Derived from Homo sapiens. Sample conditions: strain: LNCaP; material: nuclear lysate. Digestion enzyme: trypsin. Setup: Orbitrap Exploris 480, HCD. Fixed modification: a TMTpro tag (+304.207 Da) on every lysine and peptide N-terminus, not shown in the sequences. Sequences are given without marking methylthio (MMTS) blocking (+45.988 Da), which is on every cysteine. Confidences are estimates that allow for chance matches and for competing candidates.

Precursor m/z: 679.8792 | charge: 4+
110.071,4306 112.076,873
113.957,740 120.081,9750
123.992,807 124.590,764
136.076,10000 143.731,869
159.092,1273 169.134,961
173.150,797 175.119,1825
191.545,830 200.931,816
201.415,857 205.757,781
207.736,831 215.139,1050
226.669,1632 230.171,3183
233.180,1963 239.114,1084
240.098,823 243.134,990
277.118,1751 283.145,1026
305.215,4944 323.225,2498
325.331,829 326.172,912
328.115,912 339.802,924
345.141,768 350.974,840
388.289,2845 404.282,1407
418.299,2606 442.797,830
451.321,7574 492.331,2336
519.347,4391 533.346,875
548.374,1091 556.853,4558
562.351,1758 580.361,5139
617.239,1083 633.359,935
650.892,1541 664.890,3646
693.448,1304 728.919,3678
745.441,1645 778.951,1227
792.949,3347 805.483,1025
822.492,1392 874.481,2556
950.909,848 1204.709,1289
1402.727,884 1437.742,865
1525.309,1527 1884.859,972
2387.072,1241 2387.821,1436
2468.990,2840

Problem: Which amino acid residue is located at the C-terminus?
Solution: Residue: lysine (K).

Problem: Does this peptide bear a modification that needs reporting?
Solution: Nope.

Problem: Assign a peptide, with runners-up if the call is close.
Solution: FKVESEQQYFEIEK
Confidence: high, 99%
Alternatives: none in contention

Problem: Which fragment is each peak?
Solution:
120.081 → imm F
136.076 → imm Y
215.139 → EI-28 internal
243.134 → EI internal
277.118 → FE internal
305.215 → cleaved tag
345.141 → SEQ internal
442.797 → b(2)^2
451.321 → y(1)
492.331 → b(3)^2
556.853 → b(4)^2
562.351 → y(2)-18
580.361 → y(2)
664.890 → b(6)^2
693.448 → y(3)
728.919 → b(7)^2
792.949 → b(8)^2
822.492 → y(4)
874.481 → b(9)^2

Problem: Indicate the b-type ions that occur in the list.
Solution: b2, b3, b4, b6, b7, b8 and b9.

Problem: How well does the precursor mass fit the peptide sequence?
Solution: Expected m/z 679.8808; deviation -2.4 ppm.